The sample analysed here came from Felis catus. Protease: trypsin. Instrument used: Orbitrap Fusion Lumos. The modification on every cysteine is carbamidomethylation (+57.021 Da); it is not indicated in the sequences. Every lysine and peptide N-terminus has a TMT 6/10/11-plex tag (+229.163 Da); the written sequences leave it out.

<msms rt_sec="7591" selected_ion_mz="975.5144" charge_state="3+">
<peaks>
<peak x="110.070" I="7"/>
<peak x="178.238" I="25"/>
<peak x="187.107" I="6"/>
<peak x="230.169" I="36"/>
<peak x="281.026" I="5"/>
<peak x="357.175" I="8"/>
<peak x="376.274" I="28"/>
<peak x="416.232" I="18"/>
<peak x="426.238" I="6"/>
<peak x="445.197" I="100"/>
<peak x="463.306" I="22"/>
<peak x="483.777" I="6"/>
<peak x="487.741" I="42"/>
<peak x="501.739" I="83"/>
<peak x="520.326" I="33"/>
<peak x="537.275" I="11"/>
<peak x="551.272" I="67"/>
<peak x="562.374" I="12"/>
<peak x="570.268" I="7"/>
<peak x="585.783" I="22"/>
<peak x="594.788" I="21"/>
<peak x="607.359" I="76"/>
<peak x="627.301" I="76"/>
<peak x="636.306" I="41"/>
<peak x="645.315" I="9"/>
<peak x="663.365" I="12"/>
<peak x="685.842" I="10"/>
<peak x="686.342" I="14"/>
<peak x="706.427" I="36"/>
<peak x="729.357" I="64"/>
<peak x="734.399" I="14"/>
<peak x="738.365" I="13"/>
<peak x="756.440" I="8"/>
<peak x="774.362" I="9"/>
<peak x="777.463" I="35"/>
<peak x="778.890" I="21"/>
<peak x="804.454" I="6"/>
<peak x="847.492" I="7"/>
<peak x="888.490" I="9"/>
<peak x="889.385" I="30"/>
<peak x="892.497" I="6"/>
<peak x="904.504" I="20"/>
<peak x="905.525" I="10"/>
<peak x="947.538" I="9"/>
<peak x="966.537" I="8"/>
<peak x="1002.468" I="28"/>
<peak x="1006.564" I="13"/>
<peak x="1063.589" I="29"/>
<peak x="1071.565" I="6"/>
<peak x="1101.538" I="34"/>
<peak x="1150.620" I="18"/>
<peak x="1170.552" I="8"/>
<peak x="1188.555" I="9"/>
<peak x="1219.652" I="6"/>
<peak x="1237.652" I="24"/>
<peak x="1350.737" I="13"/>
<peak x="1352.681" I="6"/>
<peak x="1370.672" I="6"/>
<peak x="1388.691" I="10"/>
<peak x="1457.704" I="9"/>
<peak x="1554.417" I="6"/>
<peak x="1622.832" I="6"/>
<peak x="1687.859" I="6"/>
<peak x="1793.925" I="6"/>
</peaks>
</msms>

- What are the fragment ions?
  445.197,b5(2+)
501.739,b6(2+)
607.359,y4
551.272,b7(2+)
729.357,b11-H2O(2+)
636.306,b9-H2O(2+)
706.427,y5
230.169,tag ion
777.463,y6
1101.538,b7
520.326,y3
889.385,b5
1063.589,y9
376.274,y1
1002.468,b6
1237.652,y11
585.783,b8-H2O(2+)
463.306,y2
594.788,b8(2+)
778.890,b12-H2O(2+)
1150.620,y10
686.342,b10-H2O(2+) 13C
1006.564,y8
738.365,b11(2+)
1350.737,y12
905.525,y7
685.842,b10-H2O(2+)
1388.691,b10
774.362,b4
645.315,b9(2+)
1457.704,b11-H2O
888.490,y7-NH3
1170.552,b8-H2O
110.070,imm(H)
1687.859,b13
187.107,VS internal
1219.652,y11-H2O
1370.672,b10-H2O

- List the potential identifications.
  - YEHDDIVSTVSVLSSGTQAVSGSK (99%)

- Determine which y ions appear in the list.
  y1, y2, y3, y4, y5, y6, y7, y8, y9, y10, y11 and y12.